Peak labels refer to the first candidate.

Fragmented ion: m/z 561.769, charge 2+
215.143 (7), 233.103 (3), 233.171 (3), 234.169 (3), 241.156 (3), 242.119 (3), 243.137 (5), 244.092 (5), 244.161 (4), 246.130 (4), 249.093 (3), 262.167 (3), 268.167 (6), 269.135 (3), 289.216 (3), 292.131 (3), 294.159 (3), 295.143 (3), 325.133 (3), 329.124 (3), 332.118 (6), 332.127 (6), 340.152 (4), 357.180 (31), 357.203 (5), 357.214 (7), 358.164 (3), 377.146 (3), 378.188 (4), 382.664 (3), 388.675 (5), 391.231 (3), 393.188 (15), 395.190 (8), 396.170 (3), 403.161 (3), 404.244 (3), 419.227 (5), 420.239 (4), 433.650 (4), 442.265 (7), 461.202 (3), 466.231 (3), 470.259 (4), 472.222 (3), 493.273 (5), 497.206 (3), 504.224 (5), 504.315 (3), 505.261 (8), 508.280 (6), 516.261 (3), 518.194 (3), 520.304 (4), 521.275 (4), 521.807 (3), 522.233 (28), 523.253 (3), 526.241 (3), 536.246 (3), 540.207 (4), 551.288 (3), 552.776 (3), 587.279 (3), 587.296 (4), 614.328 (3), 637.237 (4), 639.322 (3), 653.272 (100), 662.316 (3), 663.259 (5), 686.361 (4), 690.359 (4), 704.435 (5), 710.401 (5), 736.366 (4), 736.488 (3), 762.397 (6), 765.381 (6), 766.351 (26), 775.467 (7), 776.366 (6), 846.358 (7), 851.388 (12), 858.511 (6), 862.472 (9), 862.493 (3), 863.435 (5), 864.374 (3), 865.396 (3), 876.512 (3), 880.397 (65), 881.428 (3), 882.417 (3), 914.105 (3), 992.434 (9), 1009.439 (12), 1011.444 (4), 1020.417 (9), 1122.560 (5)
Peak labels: 653.272 = y5; 880.397 = y7; 357.180 = b3; 522.233 = y4; 766.351 = y6; 393.188 = y3; 1009.439 = y8; 442.265 = a4; 244.092 = int. EN; 504.224 = y4-18; 243.137 = b2; 470.259 = b4; 340.152 = b3-17; 461.202 = int. LMES
Call: LENLMESMR (very high, 99%)
Formula: C45H79N13O16S2; Cleavages seen: 6 of 8; Neutral mass: 1121.523 Da; Order not fixed by the main ion series: S7-R9

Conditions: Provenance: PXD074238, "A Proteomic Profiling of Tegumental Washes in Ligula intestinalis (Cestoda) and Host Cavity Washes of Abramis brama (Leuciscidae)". Recorded for this sample: extract: PBS wash with protease inhibitors. Protease used: trypsin. For these measurements the instrument was timsTOF Pro.